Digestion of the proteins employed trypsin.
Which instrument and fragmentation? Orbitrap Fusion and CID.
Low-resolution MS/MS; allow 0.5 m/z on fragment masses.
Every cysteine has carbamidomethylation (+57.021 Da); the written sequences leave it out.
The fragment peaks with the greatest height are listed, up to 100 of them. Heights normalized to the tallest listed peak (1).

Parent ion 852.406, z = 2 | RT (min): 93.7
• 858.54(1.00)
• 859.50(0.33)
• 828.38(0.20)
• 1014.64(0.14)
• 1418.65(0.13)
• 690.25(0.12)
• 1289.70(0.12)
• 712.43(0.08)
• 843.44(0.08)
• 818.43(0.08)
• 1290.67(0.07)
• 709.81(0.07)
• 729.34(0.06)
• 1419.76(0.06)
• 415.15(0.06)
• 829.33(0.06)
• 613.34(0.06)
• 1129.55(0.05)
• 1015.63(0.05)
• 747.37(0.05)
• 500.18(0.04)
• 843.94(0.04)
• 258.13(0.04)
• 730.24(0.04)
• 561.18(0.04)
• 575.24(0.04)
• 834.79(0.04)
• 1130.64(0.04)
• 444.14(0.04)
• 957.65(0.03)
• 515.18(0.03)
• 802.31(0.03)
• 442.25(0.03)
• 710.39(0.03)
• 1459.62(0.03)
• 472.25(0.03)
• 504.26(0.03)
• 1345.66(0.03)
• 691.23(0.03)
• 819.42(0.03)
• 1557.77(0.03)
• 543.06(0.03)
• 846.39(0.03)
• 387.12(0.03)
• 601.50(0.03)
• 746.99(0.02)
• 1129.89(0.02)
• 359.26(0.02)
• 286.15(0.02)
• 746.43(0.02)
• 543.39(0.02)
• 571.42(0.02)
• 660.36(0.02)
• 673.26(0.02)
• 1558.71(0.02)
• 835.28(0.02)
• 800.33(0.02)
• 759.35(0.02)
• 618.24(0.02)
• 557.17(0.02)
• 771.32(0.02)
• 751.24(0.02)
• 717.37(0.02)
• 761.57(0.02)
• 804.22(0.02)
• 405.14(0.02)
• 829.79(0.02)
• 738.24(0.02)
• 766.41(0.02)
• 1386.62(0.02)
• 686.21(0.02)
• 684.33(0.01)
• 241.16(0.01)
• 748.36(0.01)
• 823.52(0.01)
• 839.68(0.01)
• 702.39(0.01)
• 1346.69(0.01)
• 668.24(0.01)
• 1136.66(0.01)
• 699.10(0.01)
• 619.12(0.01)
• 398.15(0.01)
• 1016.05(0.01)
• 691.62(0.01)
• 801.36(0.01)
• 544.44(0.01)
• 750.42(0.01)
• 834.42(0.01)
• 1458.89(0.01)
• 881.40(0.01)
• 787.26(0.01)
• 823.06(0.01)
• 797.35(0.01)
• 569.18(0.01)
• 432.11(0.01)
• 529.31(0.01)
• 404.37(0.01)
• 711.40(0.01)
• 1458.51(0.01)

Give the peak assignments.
{"359.26": "y3", "472.25": "y4", "601.50": "y5", "858.54": "y7", "957.65": "y8", "1014.64": "y9", "1129.55": "y10", "1289.70": "y11", "1418.65": "y12", "709.81": "y12++", "286.15": "b2", "415.15": "b3", "575.24": "b4", "690.25": "b5", "747.37": "b6", "846.39": "b7", "1345.66": "b11", "1557.77": "b13", "729.34": "b6-H2O", "828.38": "b7-H2O", "258.13": "a2", "387.12": "a3", "818.43": "a7", "843.44": "prec-H2O++", "691.23": "b5 isotope", "748.36": "b6 isotope", "829.33": "b7-H2O isotope", "859.50": "y7 isotope", "1015.63": "y9 isotope", "1290.67": "y11 isotope", "1346.69": "b11 isotope", "1419.76": "y12 isotope", "1558.71": "b13 isotope"}

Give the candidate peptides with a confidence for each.
WVECDGVPCELLVK (prob. 0.99)

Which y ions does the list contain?
y3, y4, y5, y7, y8, y9, y10, y11 and y12.